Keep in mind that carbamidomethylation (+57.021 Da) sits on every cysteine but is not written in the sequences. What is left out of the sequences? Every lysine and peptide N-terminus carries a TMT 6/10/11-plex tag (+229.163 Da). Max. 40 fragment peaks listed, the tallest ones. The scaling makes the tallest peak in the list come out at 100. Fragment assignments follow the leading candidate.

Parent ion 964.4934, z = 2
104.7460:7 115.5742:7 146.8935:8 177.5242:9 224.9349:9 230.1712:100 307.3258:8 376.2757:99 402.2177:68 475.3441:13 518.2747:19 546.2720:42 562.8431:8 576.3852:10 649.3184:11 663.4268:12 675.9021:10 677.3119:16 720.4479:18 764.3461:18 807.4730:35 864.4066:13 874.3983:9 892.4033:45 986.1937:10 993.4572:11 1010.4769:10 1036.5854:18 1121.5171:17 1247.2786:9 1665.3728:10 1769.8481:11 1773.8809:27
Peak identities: 376.2757 y1 +K, 475.3441 y2 +V, 576.3852 y3 +T, 663.4268 y4 +S, 720.4479 y5 +G, 807.4730 y6 +S, 1036.5854 y8 +TQ, 402.2177 b2 +GD, 546.2720 b4 +GS, 677.3119 b5 +M, 764.3461 b6 +S, 892.4033 b7 +Q, 993.4572 b8 +T, 1121.5171 b9 +Q, 874.3983 b7-H2O, 518.2747 a4, 649.3184 a5, 864.4066 a7, 230.1712 tag ion
First choice: GDGSMSQTQSGSTVK
Confidence: near certain, 99%
Formula: C72[13C]8H136N20[15N]2O30S
Theoretical neutral mass: 1926.9723 Da
Precursor error: -0.0 ppm
Intensity explained: 80%
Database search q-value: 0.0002
From protein: Protease 1 (P15636)
Species: Achromobacter lyticus
Precursor neutral mass: 1926.972 Da
Specificity: one end was not made by the enzyme
Residues whose order the peaks leave open: G1-D2, G3-S4

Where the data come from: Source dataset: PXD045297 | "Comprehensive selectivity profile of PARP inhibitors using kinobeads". Species of origin: Homo sapiens. The digest was prepared with trypsin.